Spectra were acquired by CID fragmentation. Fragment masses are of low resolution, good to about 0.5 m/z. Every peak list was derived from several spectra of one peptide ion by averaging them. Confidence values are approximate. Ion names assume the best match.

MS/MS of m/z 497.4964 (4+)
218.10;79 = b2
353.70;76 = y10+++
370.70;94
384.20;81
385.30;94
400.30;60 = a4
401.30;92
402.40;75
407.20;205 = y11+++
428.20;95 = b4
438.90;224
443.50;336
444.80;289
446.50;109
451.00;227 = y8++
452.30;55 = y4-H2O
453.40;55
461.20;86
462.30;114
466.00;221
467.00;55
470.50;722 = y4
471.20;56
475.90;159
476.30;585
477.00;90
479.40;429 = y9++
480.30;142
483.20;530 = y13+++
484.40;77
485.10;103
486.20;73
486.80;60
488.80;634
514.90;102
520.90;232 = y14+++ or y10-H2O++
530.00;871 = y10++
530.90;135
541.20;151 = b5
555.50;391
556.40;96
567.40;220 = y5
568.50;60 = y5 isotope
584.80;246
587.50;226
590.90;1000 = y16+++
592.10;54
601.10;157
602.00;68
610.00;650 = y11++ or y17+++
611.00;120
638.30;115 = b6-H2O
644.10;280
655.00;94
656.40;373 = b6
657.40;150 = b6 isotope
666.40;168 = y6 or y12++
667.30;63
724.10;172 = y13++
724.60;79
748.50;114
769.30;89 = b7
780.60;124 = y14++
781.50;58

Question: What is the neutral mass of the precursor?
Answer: The expression (m/z − 1.00728) × 4 evaluates to 1985.956 Da.

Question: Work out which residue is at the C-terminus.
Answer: It is arginine (R).

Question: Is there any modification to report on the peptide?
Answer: Yes, the following: carbamidomethylation on C1 and carbamidomethylation on C8.

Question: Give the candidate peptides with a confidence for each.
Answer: C(+57.02)GPLIDLC(+57.02)TGPHVPHTGR
Probability: 0.99
Other possibilities: none close

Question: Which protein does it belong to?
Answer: Threonine--tRNA ligase, cytoplasmic (ths1, P87144), residues 222 to 239.

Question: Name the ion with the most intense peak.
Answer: m/z 590.90 = y16+++; the last 16 residues (PLIDLCTGPHVPHTGR), charge 3+.